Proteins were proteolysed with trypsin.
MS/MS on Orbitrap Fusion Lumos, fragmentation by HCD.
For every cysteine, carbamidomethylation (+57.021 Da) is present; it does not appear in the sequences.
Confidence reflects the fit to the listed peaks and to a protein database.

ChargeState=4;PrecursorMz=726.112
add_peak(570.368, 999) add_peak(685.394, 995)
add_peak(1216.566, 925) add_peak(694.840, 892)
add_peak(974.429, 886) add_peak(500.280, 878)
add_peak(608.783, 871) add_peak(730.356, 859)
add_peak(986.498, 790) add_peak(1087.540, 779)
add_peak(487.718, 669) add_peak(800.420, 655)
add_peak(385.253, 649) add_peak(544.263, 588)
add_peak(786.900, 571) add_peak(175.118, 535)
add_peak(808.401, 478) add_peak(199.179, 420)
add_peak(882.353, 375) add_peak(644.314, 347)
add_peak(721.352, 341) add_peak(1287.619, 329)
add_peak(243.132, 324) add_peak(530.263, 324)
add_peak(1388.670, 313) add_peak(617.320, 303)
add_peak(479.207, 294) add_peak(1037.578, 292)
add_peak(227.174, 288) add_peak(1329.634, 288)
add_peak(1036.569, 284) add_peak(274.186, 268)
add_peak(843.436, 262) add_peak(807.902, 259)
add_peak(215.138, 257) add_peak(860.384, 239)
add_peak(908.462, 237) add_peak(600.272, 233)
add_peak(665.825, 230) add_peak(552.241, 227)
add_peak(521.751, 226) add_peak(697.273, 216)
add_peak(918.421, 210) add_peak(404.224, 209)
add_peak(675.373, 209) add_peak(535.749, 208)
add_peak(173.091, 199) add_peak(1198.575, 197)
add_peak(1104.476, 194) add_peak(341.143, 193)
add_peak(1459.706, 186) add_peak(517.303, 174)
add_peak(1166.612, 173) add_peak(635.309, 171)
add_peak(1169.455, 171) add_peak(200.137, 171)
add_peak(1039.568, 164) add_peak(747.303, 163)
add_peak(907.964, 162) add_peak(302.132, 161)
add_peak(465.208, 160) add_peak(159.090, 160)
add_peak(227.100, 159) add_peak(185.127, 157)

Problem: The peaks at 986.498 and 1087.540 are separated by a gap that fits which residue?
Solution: Peak-to-peak difference 101.042; matches threonine (T), residue mass 101.048.

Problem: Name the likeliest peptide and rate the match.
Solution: IADRM[Oxidation]EQNLELLATAETWDN[Deamidated]GKPIR
Estimated probability: 0.99
Runners-up: none

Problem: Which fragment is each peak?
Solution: 175.118 (y1) | 385.253 (y3) | 570.368 (y5) | 685.394 (y6) | 800.420 (y7) | 986.498 (y8) | 1087.540 (y9) | 1287.619 (y11) | 644.314 (y11++) | 1388.670 (y12) | 694.840 (y12++) | 1459.706 (y13) | 730.356 (y13++) | 786.900 (y14++) | 907.964 (y16++) | 185.127 (b2) | 860.384 (b7) | 974.429 (b8) | 487.718 (b8++) | 544.263 (b9++) | 608.783 (b10++) | 1329.634 (b11) | 807.902 (b14++) | 1198.575 (y10-H2O) | 635.309 (y11-H2O++) | 721.352 (y13-H2O++) | 479.207 (b8-NH3++) | 535.749 (b9-NH3++) | 600.272 (b10-NH3++) | 173.091 (int(AT)) | 199.179 (int(LL-CO)) | 215.138 (int(LE-CO)) | 227.174 (int(LL)) | 243.132 (int(LE)) | 302.132 (int(TAE)) | 159.090 (Imm-W) | 808.401 (b14++ iso1) | 908.462 (y16++ iso1)